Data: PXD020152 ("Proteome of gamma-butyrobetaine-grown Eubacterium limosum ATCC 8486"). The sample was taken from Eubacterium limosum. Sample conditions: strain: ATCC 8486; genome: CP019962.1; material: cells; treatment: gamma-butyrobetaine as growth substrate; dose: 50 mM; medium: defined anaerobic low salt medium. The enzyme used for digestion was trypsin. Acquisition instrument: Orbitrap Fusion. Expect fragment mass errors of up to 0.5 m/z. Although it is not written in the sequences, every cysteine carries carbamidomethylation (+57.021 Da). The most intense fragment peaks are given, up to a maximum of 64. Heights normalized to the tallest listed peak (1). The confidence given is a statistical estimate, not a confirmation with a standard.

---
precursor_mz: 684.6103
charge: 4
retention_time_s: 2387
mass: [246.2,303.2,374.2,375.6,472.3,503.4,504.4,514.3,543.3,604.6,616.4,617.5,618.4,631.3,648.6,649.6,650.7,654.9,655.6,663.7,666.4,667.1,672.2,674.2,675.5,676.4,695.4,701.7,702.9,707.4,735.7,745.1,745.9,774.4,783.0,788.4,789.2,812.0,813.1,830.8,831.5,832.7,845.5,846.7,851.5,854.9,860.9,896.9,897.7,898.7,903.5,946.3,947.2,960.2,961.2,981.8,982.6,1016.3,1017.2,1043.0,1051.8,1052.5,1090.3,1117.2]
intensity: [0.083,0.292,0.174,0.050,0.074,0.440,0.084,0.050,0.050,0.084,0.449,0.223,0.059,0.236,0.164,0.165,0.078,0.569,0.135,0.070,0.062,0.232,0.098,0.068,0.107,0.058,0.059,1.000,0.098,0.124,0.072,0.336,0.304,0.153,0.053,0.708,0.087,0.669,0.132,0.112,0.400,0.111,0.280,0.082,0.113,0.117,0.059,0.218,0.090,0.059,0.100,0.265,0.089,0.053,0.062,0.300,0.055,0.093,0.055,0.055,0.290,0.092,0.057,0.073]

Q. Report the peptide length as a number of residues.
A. A total of 28 residues.

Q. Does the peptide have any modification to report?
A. No modification to report.

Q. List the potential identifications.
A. IADTLGLTALVEAHDAAEVASALEAGAR - 99%

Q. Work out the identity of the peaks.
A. 246.2 -> y2, 303.2 -> y3, 374.2 -> y4, 503.4 -> y5, 504.4 -> y5+i, 514.3 -> b5, 543.3 -> a6, 616.4 -> y6, 617.5 -> y6+i, 774.4 -> y8, 845.5 -> y9, 846.7 -> y9+i, 851.5 -> y26^3, 896.9 -> b18^2, 946.3 -> b19^2, 981.8 -> b20^2, 1016.3 -> b21-H2O^2, 1051.8 -> b22-H2O^2, 1117.2 -> b23^2